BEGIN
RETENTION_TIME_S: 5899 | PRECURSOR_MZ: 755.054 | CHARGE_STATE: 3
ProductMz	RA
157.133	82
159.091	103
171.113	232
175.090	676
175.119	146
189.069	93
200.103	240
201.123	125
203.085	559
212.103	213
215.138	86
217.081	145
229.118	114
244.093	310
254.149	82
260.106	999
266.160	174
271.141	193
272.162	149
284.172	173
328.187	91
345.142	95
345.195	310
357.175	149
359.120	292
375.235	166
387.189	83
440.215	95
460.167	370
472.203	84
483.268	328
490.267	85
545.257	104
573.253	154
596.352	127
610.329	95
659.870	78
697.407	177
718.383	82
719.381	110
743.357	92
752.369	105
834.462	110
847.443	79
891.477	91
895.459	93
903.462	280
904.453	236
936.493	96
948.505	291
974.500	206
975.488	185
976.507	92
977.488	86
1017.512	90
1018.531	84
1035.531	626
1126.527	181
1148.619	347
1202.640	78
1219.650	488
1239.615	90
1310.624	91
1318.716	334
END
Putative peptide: AMGLTDQDIVALSGGHTIGAAHK
Reliability: confident, 99%
Theoretical neutral mass: 2262.1427 Da
Explained intensity: 70%
Residues whose order the peaks leave open: A1-M2, L4-T5, D6-I9, G19-A21, H22-K23
Identified fragments:
int. GL	171.113
a2	175.090
int. MG	189.069
int. GAA	200.103
int. LS	201.123
b2	203.085
int. LT	215.138
int. TD	217.081
int. DI	229.118
int. DQ	244.093
int. GLT-H2O	254.149
b3	260.106
y2-H2O	266.160
int. GLT	272.162
y2	284.172
int. DIV	328.187
int. TDQ	345.142
int. QDI	357.175
int. DQD	359.120
int. GLTD	387.189
int. TDQD	460.167
int. DQDI	472.203
y5	483.268
y6	596.352
y13^2	610.329
y14^2	659.870
y7	697.407
y8	834.462
y9	891.477
y18^2	895.459
y10	948.505
y11-H2O	1017.512
y11	1035.531
y12	1148.619
y13-NH3	1202.640
y13	1219.650
y14	1318.716

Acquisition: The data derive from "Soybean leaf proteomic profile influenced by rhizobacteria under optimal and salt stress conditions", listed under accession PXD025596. Sampled organism(s): Glycine max. Experimental condition: material: leaf; setting: growth chamber, vermiculite; time: 28 days after planting. Cleavage enzyme: trypsin. MS instrument: Q Exactive HF.